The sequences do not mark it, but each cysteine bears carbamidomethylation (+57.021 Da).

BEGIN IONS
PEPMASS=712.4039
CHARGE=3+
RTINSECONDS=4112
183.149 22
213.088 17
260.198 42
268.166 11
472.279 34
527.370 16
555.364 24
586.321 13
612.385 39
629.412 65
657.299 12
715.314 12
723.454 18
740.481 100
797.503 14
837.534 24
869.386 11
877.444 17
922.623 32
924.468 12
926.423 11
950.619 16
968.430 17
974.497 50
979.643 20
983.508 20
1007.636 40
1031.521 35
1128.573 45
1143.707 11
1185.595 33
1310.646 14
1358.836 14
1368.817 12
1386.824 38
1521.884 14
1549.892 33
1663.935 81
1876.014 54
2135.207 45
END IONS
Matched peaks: 260.20 = y2, 472.28 = y4, 586.32 = y5, 877.44 = y8, 974.50 = y9, 1031.52 = y10, 1128.57 = y11, 1185.60 = y12, 555.36 = b5, 612.39 = b6, 740.48 = b7, 837.53 = b8, 950.62 = b9, 1007.64 = b10, 1386.82 = b15, 1549.89 = b16, 1663.94 = b17, 1876.01 = b19, 723.45 = b7-17, 1143.71 = b12-18, 1368.82 = b15-18, 527.37 = a5, 922.62 = a9, 979.64 = a10, 1358.84 = a15, 2135.21 = precursor, 213.09 = PD internal, 268.17 = PLG internal
Peptide matches:
1. RLATIGKPLGPGPGAYNPDLK, 0.99
Modified residues: none | Chemical formula: C97H159N27O27 | Monoisotopic mass: 2134.1899 Da | Intensity explained: 80% | From protein: Uncharacterized protein (g.15500, A0A1B6F098) | Observed mass: 2134.190 Da | Residues whose order the peaks leave open: R1-I5, G14-A15, P18-D19, L20-K21

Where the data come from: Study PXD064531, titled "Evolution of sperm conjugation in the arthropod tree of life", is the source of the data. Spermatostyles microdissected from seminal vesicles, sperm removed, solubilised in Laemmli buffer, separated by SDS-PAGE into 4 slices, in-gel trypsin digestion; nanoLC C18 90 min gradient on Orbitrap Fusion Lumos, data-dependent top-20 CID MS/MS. Experimental condition: organism: Cuerna striata; material: spermatostyles (pooled from several males); extract: SDS-PAGE gel slice, in-gel tryptic digest; fraction: gel slice 4. The protein sample was treated with trypsin for digestion. Instrument used: Orbitrap Fusion Lumos.